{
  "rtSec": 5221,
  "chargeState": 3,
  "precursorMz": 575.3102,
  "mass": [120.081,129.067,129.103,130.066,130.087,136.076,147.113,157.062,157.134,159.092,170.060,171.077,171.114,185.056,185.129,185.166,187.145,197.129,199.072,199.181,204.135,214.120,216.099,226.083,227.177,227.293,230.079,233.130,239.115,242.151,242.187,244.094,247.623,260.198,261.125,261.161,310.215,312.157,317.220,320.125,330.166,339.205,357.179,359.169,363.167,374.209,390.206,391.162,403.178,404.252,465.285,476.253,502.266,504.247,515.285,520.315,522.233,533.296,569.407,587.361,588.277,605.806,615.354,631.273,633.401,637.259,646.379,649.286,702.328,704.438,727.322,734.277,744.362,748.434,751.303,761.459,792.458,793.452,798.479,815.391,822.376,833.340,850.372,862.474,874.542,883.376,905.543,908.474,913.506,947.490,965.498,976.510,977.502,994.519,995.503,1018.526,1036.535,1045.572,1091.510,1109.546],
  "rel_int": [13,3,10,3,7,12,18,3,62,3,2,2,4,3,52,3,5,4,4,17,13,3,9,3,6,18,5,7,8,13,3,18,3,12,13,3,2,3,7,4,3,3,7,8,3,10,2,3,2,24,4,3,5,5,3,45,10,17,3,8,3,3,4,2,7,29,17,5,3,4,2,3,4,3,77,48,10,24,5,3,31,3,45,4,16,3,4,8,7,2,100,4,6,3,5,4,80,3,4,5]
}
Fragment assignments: 129.103 -> y(1)-H2O | 130.087 -> y(1)-NH3 | 136.076 -> imm(Y) | 147.113 -> y(1) | 242.151 -> int IGA | 242.187 -> y(2)-H2O | 260.198 -> y(2) | 339.205 -> int GALP | 359.169 -> b(3) | 374.209 -> int LPY | 520.315 -> y(4) | 522.233 -> b(4) | 633.401 -> y(5) | 637.259 -> b(5) | 704.438 -> y(6) | 734.277 -> b(6)-NH3 | 751.303 -> b(6) | 761.459 -> y(7) | 822.376 -> a(7) | 833.340 -> b(7)-NH3 | 850.372 -> b(7) | 874.542 -> y(8) | 1091.510 -> b(10)
Peptide: RSDYDNVIGALPYLK (probable, 90%)
Modified residues: none | Chemical formula: C78H122N20O24 | Calculated mass: 1722.8941 Da | Explained intensity: 37% | Backbone bonds with an ion: 11 of 14 | From protein: Large ribosomal subunit protein bL35c (RPL35, Q8VZ55) | Protein positions: 125-139 | Observed mass: 1722.909 Da | Specificity: one end was not made by the enzyme

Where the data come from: The sample analysed here came from Arabidopsis thaliana. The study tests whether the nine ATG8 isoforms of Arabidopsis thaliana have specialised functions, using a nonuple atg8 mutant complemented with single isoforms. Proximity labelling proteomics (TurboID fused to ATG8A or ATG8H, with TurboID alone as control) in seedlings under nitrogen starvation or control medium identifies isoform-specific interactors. Conditions of this sample: strain: Col-0; material: seedlings, 7-day-old; extract: streptavidin pull-down of biotinylated proteins, on-bead trypsin digest. Digest: trypsin. Fragmentation by HCD; spectra measured on Orbitrap Exploris 480.